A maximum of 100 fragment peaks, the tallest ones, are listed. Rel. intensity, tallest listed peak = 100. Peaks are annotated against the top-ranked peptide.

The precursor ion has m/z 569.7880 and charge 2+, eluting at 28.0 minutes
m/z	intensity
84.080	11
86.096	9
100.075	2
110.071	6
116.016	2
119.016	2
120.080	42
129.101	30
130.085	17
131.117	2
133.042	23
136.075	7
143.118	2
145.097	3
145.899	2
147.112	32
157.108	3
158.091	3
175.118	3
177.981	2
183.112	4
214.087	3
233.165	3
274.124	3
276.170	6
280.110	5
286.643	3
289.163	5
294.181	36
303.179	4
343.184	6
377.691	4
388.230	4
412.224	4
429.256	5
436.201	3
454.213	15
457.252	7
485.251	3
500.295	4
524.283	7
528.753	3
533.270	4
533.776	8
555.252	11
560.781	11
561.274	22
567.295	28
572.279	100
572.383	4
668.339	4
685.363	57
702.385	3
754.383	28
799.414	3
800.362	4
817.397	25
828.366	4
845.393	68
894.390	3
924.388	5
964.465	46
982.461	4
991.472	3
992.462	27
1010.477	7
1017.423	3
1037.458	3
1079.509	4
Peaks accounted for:
84.080 immonium K-NH3
86.096 immonium L/I
120.080 immonium F
129.101 y1-H2O
130.085 y1-NH3
133.042 immonium C(cam)
147.112 y1
274.124 internal LC(cam)
276.170 y2-H2O
286.643 b5++
294.181 y2
343.184 b6++
429.256 a4
436.201 y3-H2O
454.213 y3
457.252 b4
555.252 b5-NH3
560.781 p-H2O++
561.274 p-NH3++
567.295 y4
572.279 b5
668.339 b6-NH3
685.363 b6
817.397 a7
828.366 b7-NH3
845.393 b7
964.465 a8
982.461 y8
992.462 b8
Possible peptides:
- RSNVDLC(cam)FK (prob. 0.99)
Molecular formula: C48H79N15O15S
Precursor error: +1.2 ppm
Cleavages seen: 6 of 8
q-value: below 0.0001
Species: Toxoplasma gondii
Observed mass: 1137.561 Da
Order taken from the database: S2-V4

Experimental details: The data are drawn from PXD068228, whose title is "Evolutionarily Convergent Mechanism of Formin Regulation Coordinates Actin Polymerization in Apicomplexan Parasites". Sample organism: Toxoplasma gondii ME49. Proteins were proteolysed with trypsin. Spectra were acquired on Orbitrap Eclipse.